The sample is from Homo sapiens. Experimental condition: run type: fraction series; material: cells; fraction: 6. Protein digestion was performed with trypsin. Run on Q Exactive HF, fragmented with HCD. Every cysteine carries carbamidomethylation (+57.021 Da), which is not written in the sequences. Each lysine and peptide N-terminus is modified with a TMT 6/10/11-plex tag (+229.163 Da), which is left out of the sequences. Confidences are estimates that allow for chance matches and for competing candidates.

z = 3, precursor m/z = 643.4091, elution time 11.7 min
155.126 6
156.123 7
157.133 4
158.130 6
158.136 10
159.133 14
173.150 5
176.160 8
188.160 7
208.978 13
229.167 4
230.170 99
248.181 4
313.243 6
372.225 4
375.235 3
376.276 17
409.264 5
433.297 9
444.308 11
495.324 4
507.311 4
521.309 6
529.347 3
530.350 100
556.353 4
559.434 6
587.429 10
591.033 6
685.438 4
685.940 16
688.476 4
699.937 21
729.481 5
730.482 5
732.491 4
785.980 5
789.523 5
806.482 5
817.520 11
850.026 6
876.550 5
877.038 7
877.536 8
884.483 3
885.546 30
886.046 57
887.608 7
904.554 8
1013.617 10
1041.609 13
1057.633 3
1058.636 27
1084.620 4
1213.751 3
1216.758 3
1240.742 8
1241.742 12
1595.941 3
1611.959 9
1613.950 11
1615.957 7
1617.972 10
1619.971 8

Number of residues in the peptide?
Number of residues: 9.

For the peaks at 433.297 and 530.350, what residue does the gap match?
gap=97.053; residue=proline (P); residue mass=97.053

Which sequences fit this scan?
KTESHKPGK
Certainty: 0.99

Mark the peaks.
230.17 is cleaved tag, 376.28 is y1+, 409.26 is b3++, 433.30 is y2+, 444.31 is y4++, 521.31 is b5++, 530.35 is y3+, 556.35 is y6++, 559.43 is a1+, 587.43 is b1+, 688.48 is b2+, 699.94 is b6++, 789.52 is a3+, 817.52 is b3+, 876.55 is a4+, 887.61 is y4+, 904.55 is b4+, 1013.62 is a5+, 1041.61 is b5+, 1240.74 is y7+, 1241.74 is y7+ M+1

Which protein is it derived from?
Histone H2A type 2-B (H2AC21, Q8IUE6), residues 120 to 128.

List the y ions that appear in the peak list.
y1, y2, y3, y4, y6 and y7.